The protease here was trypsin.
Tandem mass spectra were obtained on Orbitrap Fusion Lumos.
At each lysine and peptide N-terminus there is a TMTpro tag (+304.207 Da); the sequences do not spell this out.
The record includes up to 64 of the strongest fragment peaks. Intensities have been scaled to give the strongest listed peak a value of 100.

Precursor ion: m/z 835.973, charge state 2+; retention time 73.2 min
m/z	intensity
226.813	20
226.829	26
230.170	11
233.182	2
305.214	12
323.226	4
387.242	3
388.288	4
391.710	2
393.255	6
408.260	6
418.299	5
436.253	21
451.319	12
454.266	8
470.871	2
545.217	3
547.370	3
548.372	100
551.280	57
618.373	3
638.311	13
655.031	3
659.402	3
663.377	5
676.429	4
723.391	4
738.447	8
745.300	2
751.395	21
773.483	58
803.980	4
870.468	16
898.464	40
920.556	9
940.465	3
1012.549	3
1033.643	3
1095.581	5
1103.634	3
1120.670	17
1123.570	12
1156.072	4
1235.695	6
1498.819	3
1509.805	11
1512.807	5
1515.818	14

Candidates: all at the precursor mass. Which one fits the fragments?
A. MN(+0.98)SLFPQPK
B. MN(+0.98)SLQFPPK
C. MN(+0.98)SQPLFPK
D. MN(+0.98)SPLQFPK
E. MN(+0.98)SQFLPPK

Option: A; peptide: MN(+0.98)SLFPQPK. Matching the b and y ions to the spectrum gives 15 for A, 11 for B, 9 for C, 9 for D and 9 for E.

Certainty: 99%
Fragment ions: tag ion = 305.21, y4++ = 387.24, a1 = 408.26, b1 = 436.25, y1 = 451.32, y2 = 548.37, b2 = 551.28, b3 = 638.31, y3-NH3 = 659.40, y3 = 676.43, b4 = 751.40, y4 = 773.48, a5 = 870.47, b5 = 898.46, y5 = 920.56, y6 = 1033.64, a7 = 1095.58, y7-NH3 = 1103.63, y7 = 1120.67, b7 = 1123.57, y8 = 1235.70